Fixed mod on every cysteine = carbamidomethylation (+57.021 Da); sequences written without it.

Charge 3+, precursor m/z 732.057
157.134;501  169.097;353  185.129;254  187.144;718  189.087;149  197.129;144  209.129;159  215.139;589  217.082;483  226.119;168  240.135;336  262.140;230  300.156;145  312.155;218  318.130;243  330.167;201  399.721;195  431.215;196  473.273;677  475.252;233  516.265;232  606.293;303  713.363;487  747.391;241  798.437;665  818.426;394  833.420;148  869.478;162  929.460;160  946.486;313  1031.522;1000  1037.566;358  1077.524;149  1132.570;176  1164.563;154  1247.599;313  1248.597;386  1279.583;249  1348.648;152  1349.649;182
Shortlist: {"EKIETIAAATEPAAPEVPQTK": 0.90}
PTMs: none
Elemental formula: C96H160N24O34
Monoisotopic mass: 2193.1529 Da
Cleavages seen: 5 of 20
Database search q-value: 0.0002
Neutral mass: 2193.149 Da
Peak annotations:
  473.273 y4
  798.437 y7
  399.721 y7++
  869.478 y8
  1037.566 y10
  747.391 b15++
  240.135 b2-H2O
Probable second peptide in the scan: ITDTPTNIMNVDK [z=2] - b2 215.139, y2 262.140, b3 330.167, b4 431.215, y4 475.252, y5 606.293, y7 833.420, y9 1031.522, y10 1132.570, y11 1247.599, y12 1348.648

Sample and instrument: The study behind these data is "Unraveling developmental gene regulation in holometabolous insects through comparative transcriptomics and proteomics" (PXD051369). The origin of the sample is Bombyx mori. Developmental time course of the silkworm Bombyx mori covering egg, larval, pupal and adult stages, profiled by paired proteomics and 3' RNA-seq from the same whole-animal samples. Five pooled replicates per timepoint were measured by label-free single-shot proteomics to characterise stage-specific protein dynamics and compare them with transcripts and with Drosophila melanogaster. Conditions of this sample: material: whole animal; time: egg, freshly laid (white); stage: egg. enzyme=trypsin. Run on Orbitrap Exploris 480, fragmented with HCD.